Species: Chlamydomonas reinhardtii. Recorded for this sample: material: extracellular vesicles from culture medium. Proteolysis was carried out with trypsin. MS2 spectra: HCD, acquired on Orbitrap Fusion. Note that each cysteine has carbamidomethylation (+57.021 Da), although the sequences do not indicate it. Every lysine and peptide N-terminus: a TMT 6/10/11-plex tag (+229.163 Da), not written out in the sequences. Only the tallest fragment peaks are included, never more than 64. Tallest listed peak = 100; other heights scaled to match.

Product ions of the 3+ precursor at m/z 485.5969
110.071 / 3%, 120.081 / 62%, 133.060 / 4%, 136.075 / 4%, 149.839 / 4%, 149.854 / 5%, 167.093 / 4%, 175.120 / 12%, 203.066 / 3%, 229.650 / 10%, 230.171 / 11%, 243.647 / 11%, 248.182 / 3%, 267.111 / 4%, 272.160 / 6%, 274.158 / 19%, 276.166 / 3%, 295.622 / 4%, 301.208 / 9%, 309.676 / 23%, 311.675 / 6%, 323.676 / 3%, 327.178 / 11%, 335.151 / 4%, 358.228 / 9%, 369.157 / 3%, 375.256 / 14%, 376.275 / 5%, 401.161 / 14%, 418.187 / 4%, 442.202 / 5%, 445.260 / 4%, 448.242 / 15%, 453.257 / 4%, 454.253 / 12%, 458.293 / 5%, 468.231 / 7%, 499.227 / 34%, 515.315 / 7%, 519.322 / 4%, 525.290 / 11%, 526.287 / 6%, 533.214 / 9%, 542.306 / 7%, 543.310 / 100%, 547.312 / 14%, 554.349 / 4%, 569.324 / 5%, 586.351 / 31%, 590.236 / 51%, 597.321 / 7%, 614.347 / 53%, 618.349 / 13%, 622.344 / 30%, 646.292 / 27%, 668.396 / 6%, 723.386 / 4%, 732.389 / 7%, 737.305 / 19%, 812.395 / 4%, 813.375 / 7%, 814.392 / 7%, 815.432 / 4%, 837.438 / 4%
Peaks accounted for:
110.071  immonium H
175.120  y1
230.171  intact tag
301.208  b1
311.675  y6 2+
448.242  b2
454.253  y4
519.322  a3
525.290  y5
547.312  b3
554.349  b4-CH4SO
618.349  b4
622.344  y6
668.396  b5-CH4SO
723.386  y7
732.389  b5
815.432  b6-H2O
837.438  y8
Top hit: AM[Oxidation]VANTPAAHAR
Certainty: secure
Runners-up: none
Theoretical neutral mass: 1453.7663 Da | Error: +1.8 ppm | Bond coverage: 9 of 11 | Protein's organism: Chlamydomonas reinhardtii | Precursor neutral mass: 1453.769 Da